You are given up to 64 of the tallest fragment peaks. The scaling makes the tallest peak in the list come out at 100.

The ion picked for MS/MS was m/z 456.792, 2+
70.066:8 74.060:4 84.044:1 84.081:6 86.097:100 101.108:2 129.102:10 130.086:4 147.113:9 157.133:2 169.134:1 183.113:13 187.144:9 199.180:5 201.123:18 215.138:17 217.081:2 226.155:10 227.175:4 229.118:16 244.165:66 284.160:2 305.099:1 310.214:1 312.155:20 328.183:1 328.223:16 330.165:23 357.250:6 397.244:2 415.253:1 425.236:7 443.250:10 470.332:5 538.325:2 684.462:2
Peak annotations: y1 = 147.113, y2 = 244.165, y3 = 357.250, y4 = 470.332, y6 = 684.462, b2 = 229.118, b3 = 330.165, b4 = 443.250, y1-H2O = 129.102, y1-NH3 = 130.086, y2-H2O = 226.155, b3-H2O = 312.155, b4-H2O = 425.236, b5-H2O = 538.325, a2 = 201.123, a4 = 415.253, TI-CO internal = 187.144, IL-CO internal = 199.180, TI internal = 215.138, DT internal = 217.081, IL internal = 227.175, TIL-H2O internal = 310.214, TIL internal = 328.223, imm. P = 70.066, imm. T = 74.060, imm. K-NH3 = 84.081, imm. L/I = 86.097, imm. K = 101.108
Best match: LDTILIPK
Match confidence: very strong, 99%
Modifications: none
Formula: C43H77N9O12
Calculated mass: 911.5692 Da
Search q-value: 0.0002
Precursor neutral mass: 911.569 Da
Order not fixed by the main ion series: L1-D2

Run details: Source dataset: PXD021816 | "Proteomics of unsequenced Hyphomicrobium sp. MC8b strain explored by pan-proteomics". The sample analysed here came from Hyphomicrobium sp. MC8b. Recorded for this sample: strain: MC8b; material: cells; medium: mineral minimal medium; time: exponential phase; genome: PRJEB40967. The peptides result from digestion with trypsin. Analysis was carried out on Q Exactive HF.